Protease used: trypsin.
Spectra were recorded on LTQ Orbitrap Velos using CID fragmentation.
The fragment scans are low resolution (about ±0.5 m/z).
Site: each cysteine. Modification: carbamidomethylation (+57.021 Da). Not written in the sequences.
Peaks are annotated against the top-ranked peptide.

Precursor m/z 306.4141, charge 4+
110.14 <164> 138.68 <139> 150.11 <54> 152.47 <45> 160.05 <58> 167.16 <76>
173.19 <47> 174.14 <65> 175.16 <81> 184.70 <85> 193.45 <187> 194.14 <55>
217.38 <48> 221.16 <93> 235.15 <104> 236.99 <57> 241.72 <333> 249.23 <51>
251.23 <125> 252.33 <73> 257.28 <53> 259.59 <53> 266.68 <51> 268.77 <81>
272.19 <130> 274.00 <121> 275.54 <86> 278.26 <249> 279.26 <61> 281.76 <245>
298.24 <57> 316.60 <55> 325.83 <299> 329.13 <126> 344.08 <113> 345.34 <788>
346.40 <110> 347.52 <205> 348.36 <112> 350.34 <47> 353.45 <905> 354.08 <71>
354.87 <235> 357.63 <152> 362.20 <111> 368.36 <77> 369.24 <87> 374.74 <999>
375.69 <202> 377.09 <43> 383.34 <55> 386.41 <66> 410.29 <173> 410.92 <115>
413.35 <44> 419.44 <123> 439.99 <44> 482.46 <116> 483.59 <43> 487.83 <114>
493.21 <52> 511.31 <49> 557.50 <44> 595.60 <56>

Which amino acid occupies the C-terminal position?
R (arginine).

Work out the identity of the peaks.
110.14: immonium H | 175.16: y1 | 221.16: a2 | 241.72: y4²⁺ | 249.23: b2 | 298.24: y5²⁺ | 345.34: y3 | 354.87: y6²⁺ | 374.74: y9³⁺ | 419.44: y7²⁺ | 482.46: y4 | 483.59: y4 M+1 | 487.83: y8²⁺

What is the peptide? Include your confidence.
1. TM(ox)HELIHGLR (confidence 0.98)

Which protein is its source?
Profilin (PFN3, K4IWU4), residues 124 to 133.

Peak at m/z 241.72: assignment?
The signal at m/z 241.72 is annotated y4²⁺: the last 4 residues (HGLR), charge 2+.

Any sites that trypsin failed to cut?
There are none.

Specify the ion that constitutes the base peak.
The identity of the m/z 374.74 peak is y9³⁺: the last 9 residues (MHELIHGLR), charge 3+.